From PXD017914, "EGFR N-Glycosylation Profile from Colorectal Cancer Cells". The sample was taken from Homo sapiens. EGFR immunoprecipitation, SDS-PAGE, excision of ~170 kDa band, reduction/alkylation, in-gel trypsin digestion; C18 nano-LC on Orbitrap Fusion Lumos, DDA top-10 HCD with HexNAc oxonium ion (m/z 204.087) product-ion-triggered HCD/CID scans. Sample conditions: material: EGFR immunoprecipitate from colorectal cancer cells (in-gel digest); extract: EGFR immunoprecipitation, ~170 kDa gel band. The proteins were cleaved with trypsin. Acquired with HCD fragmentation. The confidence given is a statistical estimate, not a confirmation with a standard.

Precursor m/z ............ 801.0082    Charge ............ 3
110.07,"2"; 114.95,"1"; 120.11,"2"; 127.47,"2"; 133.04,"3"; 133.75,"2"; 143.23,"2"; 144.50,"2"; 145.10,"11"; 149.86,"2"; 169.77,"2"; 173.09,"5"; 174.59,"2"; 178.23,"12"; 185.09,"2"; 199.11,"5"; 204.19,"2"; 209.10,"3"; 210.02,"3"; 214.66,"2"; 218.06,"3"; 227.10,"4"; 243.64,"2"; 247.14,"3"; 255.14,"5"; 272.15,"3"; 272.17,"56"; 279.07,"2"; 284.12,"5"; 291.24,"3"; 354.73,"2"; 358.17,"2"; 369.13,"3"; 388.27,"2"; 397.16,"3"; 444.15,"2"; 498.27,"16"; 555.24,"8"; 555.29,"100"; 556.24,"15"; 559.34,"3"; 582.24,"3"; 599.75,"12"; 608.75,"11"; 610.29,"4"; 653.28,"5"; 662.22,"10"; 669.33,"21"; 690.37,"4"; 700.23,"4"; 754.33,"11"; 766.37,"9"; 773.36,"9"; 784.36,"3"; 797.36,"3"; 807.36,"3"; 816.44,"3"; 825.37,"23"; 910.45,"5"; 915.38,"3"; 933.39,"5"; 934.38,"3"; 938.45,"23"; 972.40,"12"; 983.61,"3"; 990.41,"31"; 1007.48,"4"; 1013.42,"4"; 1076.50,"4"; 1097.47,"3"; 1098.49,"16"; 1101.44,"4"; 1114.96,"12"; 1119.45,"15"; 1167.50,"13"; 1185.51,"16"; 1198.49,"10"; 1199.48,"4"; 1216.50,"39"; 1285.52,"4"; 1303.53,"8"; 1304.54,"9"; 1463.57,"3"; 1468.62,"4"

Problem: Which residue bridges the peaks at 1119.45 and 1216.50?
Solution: Measured gap 97.05 versus residue mass 97.05: a match to proline (P).

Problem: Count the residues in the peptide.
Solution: The peptide has 21 residues.

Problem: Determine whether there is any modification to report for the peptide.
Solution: Reportable modification: yes; carbamidomethylation on C6, carbamidomethylation on C10, carbamidomethylation on C15 and dioxidation on W16.

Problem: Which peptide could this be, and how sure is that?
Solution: ATGQVC(cam)HALC(cam)SPEGC(cam)W(diox)GPEPR
Conf.: highly likely, 90%

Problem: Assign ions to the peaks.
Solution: 110.07 immonium H; 133.04 immonium C(cam); 145.10 a2; 173.09 b2; 185.09 SP internal; 199.11 PE-CO internal; 209.10 HA internal; 218.06 GC(cam) internal; 227.10 PE internal; 255.14 y2-NH3; 272.17 y2; 284.12 PEG internal; 358.17 b4; 369.13 C(cam)HA internal; 397.16 VC(cam)H internal; 444.15 PEGC(cam) internal; 498.27 y4; 555.29 y5; 599.75 y10-H2O++; 608.75 y10++; 662.22 PEGC(cam)W(diox) internal; 754.33 b7; 773.36 y6; 807.36 b8-H2O; 825.37 b8; 910.45 a9; 915.38 y7-H2O; 933.39 y7; 938.45 b9; 972.40 y8-H2O; 990.41 y8; 1013.42 y17-H2O++; 1098.49 b10; 1101.44 y9-H2O; 1114.96 y19++; 1119.45 y9; 1167.50 b11-H2O; 1185.51 b11; 1198.49 y10-H2O; 1199.48 y10-NH3; 1216.50 y10; 1285.52 y11-H2O; 1303.53 y11; 1304.54 y11 isotope; 1463.57 y12; 1468.62 b14

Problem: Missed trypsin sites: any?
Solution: Missed cleavages: none.

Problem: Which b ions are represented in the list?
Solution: b2, b4, b7, b8, b9, b10, b11 and b14.

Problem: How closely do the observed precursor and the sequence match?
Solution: theoretical_mz=801.0088; error=-0.7 ppm.